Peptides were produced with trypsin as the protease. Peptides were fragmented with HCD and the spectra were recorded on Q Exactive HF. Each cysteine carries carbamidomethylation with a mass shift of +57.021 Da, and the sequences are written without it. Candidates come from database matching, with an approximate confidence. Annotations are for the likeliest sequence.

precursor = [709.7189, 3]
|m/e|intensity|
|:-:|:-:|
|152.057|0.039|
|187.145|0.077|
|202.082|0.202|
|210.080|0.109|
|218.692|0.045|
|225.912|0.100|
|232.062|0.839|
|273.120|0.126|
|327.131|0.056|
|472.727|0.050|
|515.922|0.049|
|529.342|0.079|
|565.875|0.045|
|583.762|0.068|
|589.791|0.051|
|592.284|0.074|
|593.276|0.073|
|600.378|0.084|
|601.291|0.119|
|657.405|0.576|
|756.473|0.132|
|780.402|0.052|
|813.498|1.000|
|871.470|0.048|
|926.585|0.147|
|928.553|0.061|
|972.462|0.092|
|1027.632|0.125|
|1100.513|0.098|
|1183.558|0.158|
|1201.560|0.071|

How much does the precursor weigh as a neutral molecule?
A neutral mass of 2126.135 Da follows from (m/z − 1.00728) × 3.

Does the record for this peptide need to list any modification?
The answer is no.

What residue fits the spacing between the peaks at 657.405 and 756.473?
A difference of 99.068 is observed; it matches valine (V), residue mass 99.068.

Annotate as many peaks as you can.
- 529.342: y4
- 600.378: y5
- 657.405: y6
- 756.473: y7
- 813.498: y8
- 926.585: y9
- 1027.632: y10
- 202.082: b2
- 273.120: b3
- 972.462: b9
- 1100.513: b10
- 1201.560: b11
- 601.291: b11^2+
- 327.131: b4-NH3
- 1183.558: b11-H2O
- 592.284: b11-H2O^2+

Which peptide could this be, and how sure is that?
SNAALSHQYQTIGVGAQILR
Chance of being right: 99%

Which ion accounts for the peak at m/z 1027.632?
The ion y10 gives the peak at m/z 1027.632; it corresponds to the last 10 residues (TIGVGAQILR), charge 1+.

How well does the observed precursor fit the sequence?
That is an error of +5.5 ppm, since the calculated m/z is 709.7150.